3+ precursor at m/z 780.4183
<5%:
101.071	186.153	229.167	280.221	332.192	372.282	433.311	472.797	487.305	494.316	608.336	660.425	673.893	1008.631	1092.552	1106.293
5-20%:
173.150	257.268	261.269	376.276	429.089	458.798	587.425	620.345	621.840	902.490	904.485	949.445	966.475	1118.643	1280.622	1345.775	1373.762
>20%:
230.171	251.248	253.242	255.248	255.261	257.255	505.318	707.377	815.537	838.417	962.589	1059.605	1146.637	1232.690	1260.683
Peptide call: [+229.1629]-K[+229.1629]LDEN[+0.9840]SNIQMSDEK[+229.1629] (0.99)
Mods: a TMT 6/10/11-plex tag on the N-terminus, a TMT 6/10/11-plex tag on K1, deamidation on N5 and a TMT 6/10/11-plex tag on K14
Theoretical neutral mass: 2338.2295 Da
Share of listed intensity explained: 54%
Bond coverage: 12 of 13
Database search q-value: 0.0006
Protein: Cytochrome P450 1A (A0A3Q2CQH2)
Marked peaks: Q immonium at 101.07; whole tag at 230.17; y1 at 376.28; b4²⁺ at 472.80; y2-H2O at 487.31; y2 at 505.32; b1 at 587.43; y3 at 620.35; b7-H2O²⁺ at 621.84; y4 at 707.38; b3 at 815.54; y5 at 838.42; y6-NH3 at 949.45; y6 at 966.48; b5 at 1059.61; a6 at 1118.64; b6 at 1146.64; a7 at 1232.69; b7 at 1260.68; a8 at 1345.78; b8 at 1373.76

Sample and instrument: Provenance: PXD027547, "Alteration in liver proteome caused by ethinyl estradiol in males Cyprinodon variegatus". Sample organism: Cyprinodon variegatus. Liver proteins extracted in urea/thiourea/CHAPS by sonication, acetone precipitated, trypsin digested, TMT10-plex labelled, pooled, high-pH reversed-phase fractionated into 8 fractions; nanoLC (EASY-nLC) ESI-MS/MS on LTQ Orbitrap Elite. Recorded for this sample: run type: fraction series; material: liver; sex: male; TMT mix: 5 ethinyl estradiol 100 ng/L pools and 5 solvent control (DMSO) pools; time: 7 days exposure. Digestion enzyme: trypsin. Instrument for these spectra: LTQ Orbitrap Elite.